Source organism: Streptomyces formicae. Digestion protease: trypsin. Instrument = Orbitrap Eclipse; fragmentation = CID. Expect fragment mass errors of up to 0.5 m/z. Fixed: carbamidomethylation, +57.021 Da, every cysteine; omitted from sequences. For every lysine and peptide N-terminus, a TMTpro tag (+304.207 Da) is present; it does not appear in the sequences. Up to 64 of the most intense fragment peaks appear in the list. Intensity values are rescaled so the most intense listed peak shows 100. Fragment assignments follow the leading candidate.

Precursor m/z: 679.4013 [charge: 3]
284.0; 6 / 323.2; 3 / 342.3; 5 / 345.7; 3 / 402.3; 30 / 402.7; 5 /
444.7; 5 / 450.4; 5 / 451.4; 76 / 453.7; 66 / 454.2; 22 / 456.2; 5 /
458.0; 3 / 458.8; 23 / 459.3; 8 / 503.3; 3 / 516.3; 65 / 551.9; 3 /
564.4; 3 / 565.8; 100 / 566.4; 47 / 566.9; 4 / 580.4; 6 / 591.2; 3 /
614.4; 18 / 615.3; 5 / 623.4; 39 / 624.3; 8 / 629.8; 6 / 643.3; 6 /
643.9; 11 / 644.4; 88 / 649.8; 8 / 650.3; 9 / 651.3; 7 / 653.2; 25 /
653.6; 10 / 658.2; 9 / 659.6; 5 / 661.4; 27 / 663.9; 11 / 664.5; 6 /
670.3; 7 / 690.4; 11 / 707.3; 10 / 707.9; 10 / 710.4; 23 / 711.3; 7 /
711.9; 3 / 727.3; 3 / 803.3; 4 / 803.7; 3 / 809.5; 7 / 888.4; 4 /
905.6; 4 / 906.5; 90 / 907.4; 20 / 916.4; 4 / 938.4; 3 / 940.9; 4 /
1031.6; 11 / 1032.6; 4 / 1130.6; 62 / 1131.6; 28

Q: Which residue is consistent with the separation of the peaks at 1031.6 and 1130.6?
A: Gap 99.0: valine (V), residue mass 99.1.

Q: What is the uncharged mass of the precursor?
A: In daltons, 2035.182, from (m/z − 1.00728) × 3.

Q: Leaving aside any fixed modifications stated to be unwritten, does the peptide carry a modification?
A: No, none to report.

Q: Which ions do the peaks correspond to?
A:
* 451.4 = y(1)
* 566.4 = y(2)
* 623.4 = y(3)
* 710.4 = y(4)
* 809.5 = y(5)
* 906.5 = y(6)
* 453.7 = y(6)^2+
* 503.3 = y(7)^2+
* 690.4 = b(4)
* 402.3 = b(5)^2+
* 458.8 = b(6)^2+
* 1031.6 = b(7)
* 516.3 = b(7)^2+
* 1130.6 = b(8)
* 565.8 = b(8)^2+
* 614.4 = b(9)^2+
* 663.9 = b(10)^2+
* 707.3 = b(11)^2+
* 624.3 = y(3) isotope
* 711.3 = y(4) isotope
* 907.4 = y(6) isotope
* 1032.6 = b(7) isotope
* 1131.6 = b(8) isotope

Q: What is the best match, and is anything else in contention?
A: GTQVILDVPVSGDK, probability 99%

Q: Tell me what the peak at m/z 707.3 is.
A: What appears at m/z 707.3 is b(11)^2+, namely the first 11 residues (GTQVILDVPVS), charge 2+.

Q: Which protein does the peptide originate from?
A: histidine kinase (KY5_5367, A0A291QG16), residues 475 to 488.